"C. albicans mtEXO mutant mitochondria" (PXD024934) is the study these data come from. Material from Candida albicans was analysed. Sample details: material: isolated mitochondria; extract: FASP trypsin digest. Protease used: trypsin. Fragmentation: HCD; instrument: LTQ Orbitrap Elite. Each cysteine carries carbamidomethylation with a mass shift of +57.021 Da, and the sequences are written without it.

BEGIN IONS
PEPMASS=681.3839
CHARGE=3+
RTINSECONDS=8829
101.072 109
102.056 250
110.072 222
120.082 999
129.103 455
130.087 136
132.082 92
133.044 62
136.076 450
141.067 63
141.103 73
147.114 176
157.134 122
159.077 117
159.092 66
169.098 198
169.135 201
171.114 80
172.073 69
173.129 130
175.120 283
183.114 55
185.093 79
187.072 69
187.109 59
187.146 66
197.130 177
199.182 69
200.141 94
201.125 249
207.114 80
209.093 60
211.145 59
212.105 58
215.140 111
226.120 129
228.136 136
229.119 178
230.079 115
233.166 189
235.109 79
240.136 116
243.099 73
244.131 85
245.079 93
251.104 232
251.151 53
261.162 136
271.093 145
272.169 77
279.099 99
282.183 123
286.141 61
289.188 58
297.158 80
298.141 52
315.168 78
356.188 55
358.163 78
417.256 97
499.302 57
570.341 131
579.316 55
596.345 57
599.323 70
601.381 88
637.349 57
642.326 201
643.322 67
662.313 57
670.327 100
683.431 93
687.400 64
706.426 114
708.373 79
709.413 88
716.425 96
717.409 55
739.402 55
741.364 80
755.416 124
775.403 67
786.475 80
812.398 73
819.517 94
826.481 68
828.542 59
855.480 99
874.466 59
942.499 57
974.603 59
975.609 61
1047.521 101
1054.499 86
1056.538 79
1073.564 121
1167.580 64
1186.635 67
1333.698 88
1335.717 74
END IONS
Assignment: DKAPAIIFIDELDAIGGKR, almost certain
Modifications: none
Theoretical neutral mass: 2041.1208 Da
Share of listed intensity explained: 27%
Bonds covered: 9 of 18
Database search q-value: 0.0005
Source protein: I-AAA protease (YME1, A0A1D8PME0)
Location: 315-333
Taxon: Candida albicans
Measured neutral mass: 2041.130 Da
Order not fixed by the main ion series: D1-K2, P4-I6, D10-D13, A14-I15, G16-K18
Fragment annotation: {"immonium E": 102.06, "immonium F": 120.08, "y1": 175.12, "b2-H2O": 226.12, "IGG internal": 228.14, "APA internal": 240.14, "b2": 244.13, "PAI internal": 282.18, "b3-H2O": 297.16, "b3-NH3": 298.14, "b3": 315.17, "IDE internal": 358.16, "y4": 417.26, "b6-NH3": 579.32, "b6": 596.35, "y6": 601.38, "y16-H2O^2": 855.48, "y10-NH3": 1056.54, "y10": 1073.56, "y11": 1186.64, "y12": 1333.70}